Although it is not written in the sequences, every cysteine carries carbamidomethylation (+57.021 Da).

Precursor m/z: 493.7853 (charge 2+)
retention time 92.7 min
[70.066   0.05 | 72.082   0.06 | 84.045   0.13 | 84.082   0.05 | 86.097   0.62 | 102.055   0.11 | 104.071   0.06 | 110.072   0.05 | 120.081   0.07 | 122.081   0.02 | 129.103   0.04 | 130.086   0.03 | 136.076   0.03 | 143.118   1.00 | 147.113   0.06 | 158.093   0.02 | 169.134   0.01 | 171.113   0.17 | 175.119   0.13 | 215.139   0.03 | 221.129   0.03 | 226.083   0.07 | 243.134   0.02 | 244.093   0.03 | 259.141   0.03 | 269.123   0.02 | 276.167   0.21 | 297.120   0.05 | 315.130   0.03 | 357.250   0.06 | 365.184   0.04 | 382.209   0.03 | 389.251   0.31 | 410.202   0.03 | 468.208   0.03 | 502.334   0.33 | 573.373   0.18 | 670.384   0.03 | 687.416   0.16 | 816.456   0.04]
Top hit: GLENALITR 99%
Modified residues: none
Elemental formula: C42H75N13O14
Theoretical neutral mass: 985.5556 Da
Error: +0.4 ppm
From protein: tRNA uridine 5-carboxymethylaminomethyl modification enzyme MnmG (mnmG, P56138)
Observed mass: 985.556 Da
Residues whose order the peaks leave open: G1-L2
Labelled peaks: a2 143.118 | immonium L/I 86.097 | y4 502.334 | y3 389.251 | y2 276.167 | y5 573.373 | b2 171.113 | y6 687.416 | immonium E-H2O 84.045 | y1 175.119 | immonium E 102.055 | int. EN-H2O 226.083 | int. ENA-H2O 297.120 | y7 816.456 | int. EN 244.093 | y2-NH3 259.141 | int. IT 215.139 | y6-NH3 670.384 | b5-NH3 468.208 | int. ENA 315.130 | y1-NH3 158.093 | int. LE 243.134

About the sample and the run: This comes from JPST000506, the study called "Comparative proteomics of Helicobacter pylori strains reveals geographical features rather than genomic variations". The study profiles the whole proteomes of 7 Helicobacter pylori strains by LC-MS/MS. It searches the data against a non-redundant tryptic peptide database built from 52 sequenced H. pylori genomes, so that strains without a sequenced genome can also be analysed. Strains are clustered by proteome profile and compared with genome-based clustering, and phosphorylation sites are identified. Experimental condition: organism: Helicobacter pylori. Protease used: trypsin.